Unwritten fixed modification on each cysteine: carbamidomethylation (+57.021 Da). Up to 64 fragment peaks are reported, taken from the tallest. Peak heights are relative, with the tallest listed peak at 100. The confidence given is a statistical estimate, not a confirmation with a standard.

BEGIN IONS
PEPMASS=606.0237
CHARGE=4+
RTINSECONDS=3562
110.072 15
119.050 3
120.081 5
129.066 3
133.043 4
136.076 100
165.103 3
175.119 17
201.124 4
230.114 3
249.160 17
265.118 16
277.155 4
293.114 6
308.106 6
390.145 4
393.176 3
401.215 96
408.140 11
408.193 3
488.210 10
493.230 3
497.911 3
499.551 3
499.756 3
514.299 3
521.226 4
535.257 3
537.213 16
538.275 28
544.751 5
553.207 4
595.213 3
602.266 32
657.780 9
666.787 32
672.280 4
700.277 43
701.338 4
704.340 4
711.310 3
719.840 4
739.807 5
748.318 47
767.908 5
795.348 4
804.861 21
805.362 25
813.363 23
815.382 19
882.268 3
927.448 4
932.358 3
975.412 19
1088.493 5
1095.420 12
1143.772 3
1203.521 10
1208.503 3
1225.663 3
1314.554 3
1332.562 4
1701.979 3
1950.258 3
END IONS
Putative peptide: FCTQYIIYEDLCNYHPER
Est. probability: 99%
Mods: only the fixed ones
Mass error: +3.8 ppm
Species: Homo sapiens
Measured neutral mass: 2420.066 Da
Residues the ladder does not order: F1-C2, T3-Q4, P16-E17
Peaks accounted for: 175.119 -> y1, 401.215 -> y3, 538.275 -> y4, 701.338 -> y5, 815.382 -> y6, 408.193 -> y6 2+, 975.412 -> y7, 488.210 -> y7 2+, 1088.493 -> y8, 544.751 -> y8 2+, 1203.521 -> y9, 602.266 -> y9 2+, 1332.562 -> y10, 666.787 -> y10 2+, 748.318 -> y11 2+, 804.861 -> y12 2+, 308.106 -> b2, 537.213 -> b4, 700.277 -> b5, 813.363 -> b6, 1314.554 -> y10-H2O, 657.780 -> y10-H2O 2+, 739.807 -> y11-NH3 2+, 795.348 -> b6-H2O, 672.280 -> a5, 230.114 -> int. TQ, 249.160 -> int. YI-CO, 265.118 -> int. YE-CO, 277.155 -> int. YI, 293.114 -> int. YE, 390.145 -> int. CTQ, 393.176 -> int. TQY, 408.140 -> int. YED, 521.226 -> int. IYED, 553.207 -> int. CTQY, 110.072 -> immonium H, 120.081 -> immonium F, 133.043 -> immonium C(cam), 136.076 -> immonium Y, 805.362 -> y12 2+ M+1

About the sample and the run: This one is from Homo sapiens. Recorded for this sample: strain: U2OS; material: cells; method: Q Exactive HF; fraction: F4. The proteins underwent trypsin digestion. Fragmented using HCD.